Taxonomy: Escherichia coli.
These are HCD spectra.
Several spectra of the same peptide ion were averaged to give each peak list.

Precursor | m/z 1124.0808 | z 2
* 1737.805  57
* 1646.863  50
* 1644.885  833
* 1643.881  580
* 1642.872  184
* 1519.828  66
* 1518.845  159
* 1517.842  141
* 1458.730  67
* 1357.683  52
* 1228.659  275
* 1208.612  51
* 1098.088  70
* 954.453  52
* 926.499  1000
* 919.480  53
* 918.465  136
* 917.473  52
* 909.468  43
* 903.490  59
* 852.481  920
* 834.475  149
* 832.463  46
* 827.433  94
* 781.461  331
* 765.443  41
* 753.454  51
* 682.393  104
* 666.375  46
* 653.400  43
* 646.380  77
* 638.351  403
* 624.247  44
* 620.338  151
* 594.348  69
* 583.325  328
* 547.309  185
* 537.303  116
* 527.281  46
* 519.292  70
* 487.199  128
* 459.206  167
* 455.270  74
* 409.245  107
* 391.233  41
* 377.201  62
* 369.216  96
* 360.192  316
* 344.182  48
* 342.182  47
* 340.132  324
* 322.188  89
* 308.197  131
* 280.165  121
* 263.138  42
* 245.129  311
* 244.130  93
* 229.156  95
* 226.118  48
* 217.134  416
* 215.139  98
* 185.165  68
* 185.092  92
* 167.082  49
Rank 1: VIPSIAY[+44.9851]TEPEVAWVGLTEK
Confidence: highly likely
Modifications: nitration on Y7 | Calculated monoisotopic mass: 2246.1471 Da | Protein match: Dihydrolipoyl dehydrogenase (lpdA, P0A9P0) | Location: 346-365 | Taxon: Escherichia coli
Annotation: 185.17 is a2, 377.20 is y3, 547.31 is y5, 646.38 is y6, 832.46 is y7, 903.49 is y8, 917.47 is y16-NH3^2+, 1228.66 is y11, 1357.68 is y12, 1458.73 is y13, 1737.81 is y15